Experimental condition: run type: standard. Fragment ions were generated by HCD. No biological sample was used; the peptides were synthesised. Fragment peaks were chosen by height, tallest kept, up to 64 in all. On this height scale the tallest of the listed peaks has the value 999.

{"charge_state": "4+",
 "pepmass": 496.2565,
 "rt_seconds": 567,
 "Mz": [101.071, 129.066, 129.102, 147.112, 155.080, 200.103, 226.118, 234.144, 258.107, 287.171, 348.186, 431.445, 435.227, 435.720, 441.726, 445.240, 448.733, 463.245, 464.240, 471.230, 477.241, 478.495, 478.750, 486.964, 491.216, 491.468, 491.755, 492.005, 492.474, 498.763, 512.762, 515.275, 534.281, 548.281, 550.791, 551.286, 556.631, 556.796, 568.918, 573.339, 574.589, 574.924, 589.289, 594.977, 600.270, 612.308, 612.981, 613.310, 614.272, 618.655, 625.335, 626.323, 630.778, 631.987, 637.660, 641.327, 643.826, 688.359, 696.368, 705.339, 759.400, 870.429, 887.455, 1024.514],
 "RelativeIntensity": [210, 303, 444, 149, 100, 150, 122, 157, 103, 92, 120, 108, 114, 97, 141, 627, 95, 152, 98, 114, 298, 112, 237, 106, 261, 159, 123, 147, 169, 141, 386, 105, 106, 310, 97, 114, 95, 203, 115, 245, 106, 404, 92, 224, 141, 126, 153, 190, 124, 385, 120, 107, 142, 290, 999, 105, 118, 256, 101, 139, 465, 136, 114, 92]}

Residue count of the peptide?
The peptide has 20 residues.

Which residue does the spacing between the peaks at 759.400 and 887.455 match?
The gap is 128.055, which matches glutamine (Q), residue mass 128.059.

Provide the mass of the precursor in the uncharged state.
Take the m/z, subtract 1.00728, multiply what remains by 4, and you get 1980.997 Da.

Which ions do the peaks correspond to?
101.071 a2+, 129.066 b2+, 129.102 y1-H2O+, 147.112 y1+, 200.103 b3+, 234.144 y2+, 258.107 int. GEA, 287.171 y5++, 348.186 y3+, 435.227 y8-H2O++, 435.720 y8-NH3++, 441.726 b9++, 445.240 y4+, 464.240 y18++++, 471.230 b5+, 477.241 b10++, 478.495 y19++++, 478.750 y19++++ 13C, 491.755 precursor-H2O++++, 492.005 precursor-NH3++++, 512.762 b11++, 515.275 y10++, 548.281 b12++, 550.791 y11++, 556.631 y16+++, 573.339 y5+, 594.977 y17+++, 612.308 b13++, 618.655 y18+++, 637.660 y19+++, 643.826 y13++, 688.359 y6+, 696.368 b7+, 705.339 b15++, 759.400 y7+, 870.429 y8-NH3+, 887.455 y8+, 1024.514 b11+

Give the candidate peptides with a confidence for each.
AGADRPKGEAAAQADKPNSK
Confidence: firm
Other contenders: none